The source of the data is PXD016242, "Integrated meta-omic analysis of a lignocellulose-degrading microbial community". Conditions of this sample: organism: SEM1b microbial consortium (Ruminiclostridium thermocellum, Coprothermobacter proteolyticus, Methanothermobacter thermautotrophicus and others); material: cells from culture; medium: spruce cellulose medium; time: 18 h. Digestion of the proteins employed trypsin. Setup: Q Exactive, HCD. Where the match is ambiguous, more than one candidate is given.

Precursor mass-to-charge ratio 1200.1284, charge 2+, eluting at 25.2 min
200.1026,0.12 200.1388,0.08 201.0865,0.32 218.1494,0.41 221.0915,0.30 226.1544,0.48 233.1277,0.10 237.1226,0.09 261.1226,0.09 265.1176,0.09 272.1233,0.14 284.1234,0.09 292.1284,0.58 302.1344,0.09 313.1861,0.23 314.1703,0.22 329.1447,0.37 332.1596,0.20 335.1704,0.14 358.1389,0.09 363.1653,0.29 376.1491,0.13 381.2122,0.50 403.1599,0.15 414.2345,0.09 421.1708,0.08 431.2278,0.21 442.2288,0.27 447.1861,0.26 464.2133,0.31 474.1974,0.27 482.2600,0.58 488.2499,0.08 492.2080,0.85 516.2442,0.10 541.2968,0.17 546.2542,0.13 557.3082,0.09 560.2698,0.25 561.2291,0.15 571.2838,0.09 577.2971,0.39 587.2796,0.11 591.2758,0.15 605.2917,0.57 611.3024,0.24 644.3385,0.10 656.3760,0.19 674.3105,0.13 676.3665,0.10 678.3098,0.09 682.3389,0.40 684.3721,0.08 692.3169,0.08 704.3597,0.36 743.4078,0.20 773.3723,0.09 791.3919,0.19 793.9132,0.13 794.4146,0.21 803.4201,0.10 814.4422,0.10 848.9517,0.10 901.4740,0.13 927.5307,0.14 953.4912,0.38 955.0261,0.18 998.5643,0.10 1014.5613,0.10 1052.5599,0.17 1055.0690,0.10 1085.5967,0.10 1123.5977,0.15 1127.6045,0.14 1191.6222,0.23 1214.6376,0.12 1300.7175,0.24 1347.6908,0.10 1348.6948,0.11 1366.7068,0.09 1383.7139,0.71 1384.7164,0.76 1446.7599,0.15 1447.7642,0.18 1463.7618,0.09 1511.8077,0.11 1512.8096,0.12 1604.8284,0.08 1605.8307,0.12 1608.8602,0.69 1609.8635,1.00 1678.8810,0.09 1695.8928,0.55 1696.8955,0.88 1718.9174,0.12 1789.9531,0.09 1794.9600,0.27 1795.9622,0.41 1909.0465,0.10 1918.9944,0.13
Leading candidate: YGAAEIVSPKPYAVGTIAETYAK
How sure: secure, 99%
Could also be: none close
Mass error: +0.1 ppm
Share of listed intensity explained: 77%
Cleavages seen: 18 of 22
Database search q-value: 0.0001
From protein: CobW/HypB/UreG nucleotide-binding domain-containing protein (COPRO5265_1089, B5Y9F3)
Protein positions: 340-362
Neutral mass: 2398.242 Da
Stretches of unproven order: Y1-G2, P11-Y12, G15-T16, A22-K23
Fragment matches: 200.10 is int(GAA), 200.14 is y2-H2O, 201.09 is int(AE), 218.15 is y2, 221.09 is b2, 226.15 is int(PK), 233.13 is int(PY-CO), 237.12 is int(TY-CO), 261.12 is int(PY), 265.12 is int(TY), 272.12 is int(AAE), 284.12 is int(AET-H2O), 292.13 is b3, 302.13 is int(AET), 313.19 is int(SPK), 314.17 is int(AEI), 329.14 is int(GAAE), 332.16 is int(PYA), 335.17 is a4, 363.17 is b4, 381.21 is y3, 431.23 is int(PYAV), 464.21 is a5, 474.20 is b5-H2O, 482.26 is y4, 488.25 is int(PYAVG), 492.21 is b5, 557.31 is int(PKPYA), 577.30 is a6, 587.28 is b6-H2O, 605.29 is b6, 611.30 is y5, 656.38 is int(PKPYAV), 676.37 is a7, 682.34 is y6, 704.36 is b7, 791.39 is b8, 793.91 is b16-H2O²⁺, 794.41 is b16-H2O²⁺ M+1, 953.49 is y9, 1052.56 is y10, 1123.60 is y11, 1191.62 is precursor-NH3²⁺, 1347.69 is b13, 1348.69 is b13 M+1, 1383.71 is y13, 1384.72 is y13 M+1, 1446.76 is b14, 1447.76 is b14 M+1, 1511.81 is y14, 1512.81 is y14 M+1, 1604.83 is b16, 1605.83 is b16 M+1, 1608.86 is y15, 1609.86 is y15 M+1, 1695.89 is y16, 1696.90 is y16 M+1, 1794.96 is y17, 1795.96 is y17 M+1